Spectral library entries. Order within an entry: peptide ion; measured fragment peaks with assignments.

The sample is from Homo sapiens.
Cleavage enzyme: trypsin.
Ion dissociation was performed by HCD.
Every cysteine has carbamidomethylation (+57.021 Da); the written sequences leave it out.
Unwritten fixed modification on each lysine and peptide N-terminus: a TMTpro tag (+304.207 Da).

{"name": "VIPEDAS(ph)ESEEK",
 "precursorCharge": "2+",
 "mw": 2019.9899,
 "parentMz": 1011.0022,
 "mz": [230.170, 233.180, 305.214, 342.129, 376.287, 388.287, 404.282, 451.319, 489.371, 517.366, 580.361, 704.334, 709.403, 743.461, 796.436, 858.487, 925.478, 953.508, 962.012, 962.511, 971.519, 994.499, 1002.496, 1065.536, 1066.539, 1180.565, 1181.566, 1389.650, 1406.658, 1407.661, 1425.672, 1473.709, 1505.637, 1519.742, 1520.744, 1762.884, 1763.881, 1766.892, 1767.895, 1768.898],
 "i": [64, 29, 122, 25, 156, 27, 455, 85, 38, 386, 56, 22, 28, 23, 57, 75, 25, 79, 30, 1000, 120, 28, 32, 81, 96, 24, 32, 34, 134, 328, 29, 25, 48, 24, 82, 65, 78, 54, 65, 87],
 "ann": ["", "", "tag ion", "internal-PED", "a1", "", "b1", "y1", "a2", "b2", "y2", "", "y3", "b4", "y4", "b5", "y5", "", "precursor-H3PO4²⁺", "", "", "y6-H3PO4", "precursor-NH3²⁺", "y7-H3PO4", "y7-H3PO4 iso1", "y8-H3PO4", "y8-H3PO4 iso1", "", "y10-H3PO4", "", "", "", "", "y11-H3PO4", "", "", "", "", "", ""]}
Estimated probability: 99%